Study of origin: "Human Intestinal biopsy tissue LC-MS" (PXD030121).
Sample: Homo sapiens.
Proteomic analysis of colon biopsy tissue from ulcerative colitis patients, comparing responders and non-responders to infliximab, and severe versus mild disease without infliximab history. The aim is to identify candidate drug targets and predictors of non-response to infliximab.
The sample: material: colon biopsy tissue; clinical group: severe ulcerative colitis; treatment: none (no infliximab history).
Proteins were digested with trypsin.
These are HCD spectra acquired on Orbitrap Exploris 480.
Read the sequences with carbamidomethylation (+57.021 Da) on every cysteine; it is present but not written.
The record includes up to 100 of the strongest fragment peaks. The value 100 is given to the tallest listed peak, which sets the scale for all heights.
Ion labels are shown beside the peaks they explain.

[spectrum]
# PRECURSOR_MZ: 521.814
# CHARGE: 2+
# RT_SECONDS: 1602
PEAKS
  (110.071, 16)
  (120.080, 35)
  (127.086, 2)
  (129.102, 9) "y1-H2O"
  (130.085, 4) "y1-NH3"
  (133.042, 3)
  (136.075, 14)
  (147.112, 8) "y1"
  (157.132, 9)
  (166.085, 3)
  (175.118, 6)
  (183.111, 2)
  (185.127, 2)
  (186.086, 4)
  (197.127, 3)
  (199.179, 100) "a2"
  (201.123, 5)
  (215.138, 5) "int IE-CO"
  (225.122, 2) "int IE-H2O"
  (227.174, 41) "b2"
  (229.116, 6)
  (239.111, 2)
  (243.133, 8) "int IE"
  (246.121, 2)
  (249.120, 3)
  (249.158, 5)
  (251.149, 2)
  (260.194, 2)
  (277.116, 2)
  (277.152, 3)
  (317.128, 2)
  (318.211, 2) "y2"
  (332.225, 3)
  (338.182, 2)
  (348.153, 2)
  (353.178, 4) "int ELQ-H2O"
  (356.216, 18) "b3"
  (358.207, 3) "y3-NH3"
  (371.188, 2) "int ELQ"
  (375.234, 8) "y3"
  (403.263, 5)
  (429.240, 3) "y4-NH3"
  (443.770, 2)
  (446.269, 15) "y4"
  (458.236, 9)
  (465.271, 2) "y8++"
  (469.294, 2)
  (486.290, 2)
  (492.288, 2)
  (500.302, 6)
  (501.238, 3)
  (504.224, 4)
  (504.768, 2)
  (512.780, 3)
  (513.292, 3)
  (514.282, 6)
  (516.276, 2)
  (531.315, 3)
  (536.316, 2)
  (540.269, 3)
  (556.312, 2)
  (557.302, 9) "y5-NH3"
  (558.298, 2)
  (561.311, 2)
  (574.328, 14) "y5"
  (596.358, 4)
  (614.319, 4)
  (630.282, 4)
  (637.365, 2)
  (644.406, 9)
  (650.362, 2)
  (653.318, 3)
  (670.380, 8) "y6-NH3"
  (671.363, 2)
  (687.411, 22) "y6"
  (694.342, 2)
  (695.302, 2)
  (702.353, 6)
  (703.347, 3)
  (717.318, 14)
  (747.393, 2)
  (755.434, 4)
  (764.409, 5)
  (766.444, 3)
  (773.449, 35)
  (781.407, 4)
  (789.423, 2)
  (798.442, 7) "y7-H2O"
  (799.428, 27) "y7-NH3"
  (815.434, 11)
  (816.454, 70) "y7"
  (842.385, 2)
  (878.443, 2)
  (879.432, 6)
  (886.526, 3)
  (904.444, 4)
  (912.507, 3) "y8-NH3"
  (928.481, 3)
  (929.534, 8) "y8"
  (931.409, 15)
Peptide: LIELQAGK(+43.01)K
Estimated confidence: fairly confident, 90%
Formula: C46H83N13O14 | From protein: Glucosidase 2 subunit beta (PRKCSH, P14314) | Order taken from the database: none